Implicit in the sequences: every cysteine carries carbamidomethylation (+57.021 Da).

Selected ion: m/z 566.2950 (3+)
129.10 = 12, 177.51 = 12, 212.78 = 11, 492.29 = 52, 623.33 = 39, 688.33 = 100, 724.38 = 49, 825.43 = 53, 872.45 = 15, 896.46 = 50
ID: KGSGTQEIATTMAFVR 90%
PTMs: none | Matched intensity: 91% | Neutral mass: 1695.863 Da
Ion assignments:
129.10 = 12 ?, 177.51 = 12 ?, 212.78 = 11 ?, 492.29 = 52 y_4, 623.33 = 39 y_5, 688.33 = 100 b_7, 724.38 = 49 y_6, 825.43 = 53 y_7, 872.45 = 15 b_9, 896.46 = 50 y_8

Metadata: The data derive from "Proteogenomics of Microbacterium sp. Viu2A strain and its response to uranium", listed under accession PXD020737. The sample under study is from Microbacterium sp. Shotgun proteomics of the bacterium Microbacterium sp. Viu2A exposed to 10 µM uranyl nitrate versus an unexposed control. Cells were sampled 30 min, 4 h and 24 h after exposure, and proteins were identified against a database derived from the strain's complete genome. Experimental condition: strain: Viu2A. Digestion was done with trypsin. Recorded on Q Exactive HF.